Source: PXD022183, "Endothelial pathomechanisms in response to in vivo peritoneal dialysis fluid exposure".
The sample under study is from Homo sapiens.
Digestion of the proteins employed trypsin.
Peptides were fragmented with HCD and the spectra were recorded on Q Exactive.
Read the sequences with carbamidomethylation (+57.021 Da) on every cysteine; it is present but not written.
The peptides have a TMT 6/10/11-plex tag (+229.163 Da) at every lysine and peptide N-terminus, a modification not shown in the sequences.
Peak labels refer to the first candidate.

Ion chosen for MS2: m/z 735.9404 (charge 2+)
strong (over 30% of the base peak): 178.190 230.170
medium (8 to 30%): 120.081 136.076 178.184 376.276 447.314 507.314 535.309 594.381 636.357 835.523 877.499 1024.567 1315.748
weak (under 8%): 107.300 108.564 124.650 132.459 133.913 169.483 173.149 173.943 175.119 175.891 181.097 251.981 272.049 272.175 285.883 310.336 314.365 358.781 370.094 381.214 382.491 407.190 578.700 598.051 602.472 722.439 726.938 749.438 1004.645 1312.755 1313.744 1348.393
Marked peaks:
- 376.28: y1 +K
- 447.31: y2 +A
- 594.38: y3 +F
- 722.44: y4 +Q
- 835.52: y5 +L
- 535.31: b3 +TGF
- 636.36: b4 +T
- 749.44: b5 +L
- 877.50: b6 +Q
- 1024.57: b7 +F
- 507.31: a3
- 726.94: p-H2O++
- 120.08: imm(F)
- 230.17: whole tag
Best match: TGFTLQFAK
Match probability: 99%
Modifications: only the fixed ones | Formula: C64[13C]8H113N13[15N]2O17 | Calculated mass: 1469.8648 Da | Mass error: +1.0 ppm | Source protein: Platelet glycoprotein 4 (CD36, P16671) | Protein's organism: Homo sapiens | Termini: one end was not made by the enzyme | Order taken from the database: T1-F3